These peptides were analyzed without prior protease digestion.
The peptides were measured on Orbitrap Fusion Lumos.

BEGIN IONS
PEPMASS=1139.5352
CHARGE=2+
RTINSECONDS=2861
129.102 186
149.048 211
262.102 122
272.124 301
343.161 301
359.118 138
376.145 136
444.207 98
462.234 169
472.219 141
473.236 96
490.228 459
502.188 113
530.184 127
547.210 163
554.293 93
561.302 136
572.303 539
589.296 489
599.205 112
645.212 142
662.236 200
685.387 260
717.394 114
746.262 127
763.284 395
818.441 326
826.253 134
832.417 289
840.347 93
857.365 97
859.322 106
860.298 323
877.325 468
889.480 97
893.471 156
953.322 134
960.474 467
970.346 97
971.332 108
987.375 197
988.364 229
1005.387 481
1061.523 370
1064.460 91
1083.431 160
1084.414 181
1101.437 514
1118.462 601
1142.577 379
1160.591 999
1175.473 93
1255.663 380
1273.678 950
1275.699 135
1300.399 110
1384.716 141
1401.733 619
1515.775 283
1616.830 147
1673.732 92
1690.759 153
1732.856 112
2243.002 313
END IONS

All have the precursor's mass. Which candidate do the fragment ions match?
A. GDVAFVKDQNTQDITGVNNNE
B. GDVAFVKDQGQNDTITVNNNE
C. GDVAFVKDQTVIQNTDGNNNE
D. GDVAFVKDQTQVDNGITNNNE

Pick C, GDVAFVKDQTVIQNTDGNNNE.

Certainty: firm, 99%
Fragment ions: y2 +NE = 262.102 | y3 +N = 376.145 | y5 +GN = 547.210 | y6 +D = 662.236 | y7 +T = 763.284 | y8 +N = 877.325 | y9 +Q = 1005.387 | y10 +I = 1118.462 | b3 +GDV = 272.124 | b4 +A = 343.161 | b5 +F = 490.228 | b6 +V = 589.296 | b7 +K = 717.394 | b8 +D = 832.417 | b9 +Q = 960.474 | b10 +T = 1061.523 | b11 +V = 1160.591 | b12 +I = 1273.678 | b13 +Q = 1401.733 | b14 +N = 1515.775 | b15 +T = 1616.830 | y3-NH3 = 359.118 | y5-NH3 = 530.184 | y6-NH3 = 645.212 | y7-NH3 = 746.262 | y8-H2O = 859.322 | y8-NH3 = 860.298 | y9-H2O = 987.375 | y9-NH3 = 988.364 | y10-NH3 = 1101.437 | b5-H2O = 472.219 | b11-H2O = 1142.577 | b12-H2O = 1255.663 | b13-NH3 = 1384.716 | a5 = 462.234 | a6 = 561.302 | internal DQTV = 444.207 | internal KDQT = 473.236